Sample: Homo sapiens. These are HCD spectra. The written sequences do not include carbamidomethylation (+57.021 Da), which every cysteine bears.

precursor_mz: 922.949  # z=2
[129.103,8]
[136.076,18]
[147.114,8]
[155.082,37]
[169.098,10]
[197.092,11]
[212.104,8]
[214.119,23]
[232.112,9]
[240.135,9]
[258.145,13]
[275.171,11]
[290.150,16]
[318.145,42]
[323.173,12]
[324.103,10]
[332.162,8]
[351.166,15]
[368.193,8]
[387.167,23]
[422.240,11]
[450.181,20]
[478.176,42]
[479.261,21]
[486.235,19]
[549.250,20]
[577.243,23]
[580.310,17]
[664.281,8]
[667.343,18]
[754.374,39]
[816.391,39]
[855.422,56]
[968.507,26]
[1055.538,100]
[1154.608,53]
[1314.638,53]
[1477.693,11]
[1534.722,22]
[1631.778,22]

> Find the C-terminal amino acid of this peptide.
Residue: lysine (K).

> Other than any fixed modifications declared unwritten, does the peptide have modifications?
None to report.

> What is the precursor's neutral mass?
1843.883 Da, where the mass equals 2 times (m/z − 1.00728).

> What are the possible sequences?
{"VNPGYCVSLTSSTGFQK": 0.99}

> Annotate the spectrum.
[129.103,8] y1-H2O
[136.076,18] immonium Y
[147.114,8] y1
[155.082,37] internal-PG
[169.098,10] ?
[197.092,11] b2-NH3
[212.104,8] internal-NP
[214.119,23] b2
[232.112,9] ?
[240.135,9] ?
[258.145,13] y2-NH3
[275.171,11] y2
[290.150,16] ?
[318.145,42] internal-PGY
[323.173,12] ?
[324.103,10] internal-YC
[332.162,8] ?
[351.166,15] b4-NH3
[368.193,8] b4
[387.167,23] ?
[422.240,11] y3
[450.181,20] ?
[478.176,42] internal-PGYC
[479.261,21] y4
[486.235,19] ?
[549.250,20] ?
[577.243,23] internal-PGYCV
[580.310,17] y5
[664.281,8] internal-PGYCVS
[667.343,18] y6
[754.374,39] y7
[816.391,39] y15++
[855.422,56] y8
[968.507,26] y9
[1055.538,100] y10
[1154.608,53] y11
[1314.638,53] y12
[1477.693,11] y13
[1534.722,22] y14
[1631.778,22] y15

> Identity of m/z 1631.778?
m/z 1631.778 is due to y15, that is, the last 15 residues (PGYCVSLTSSTGFQK), charge 1+.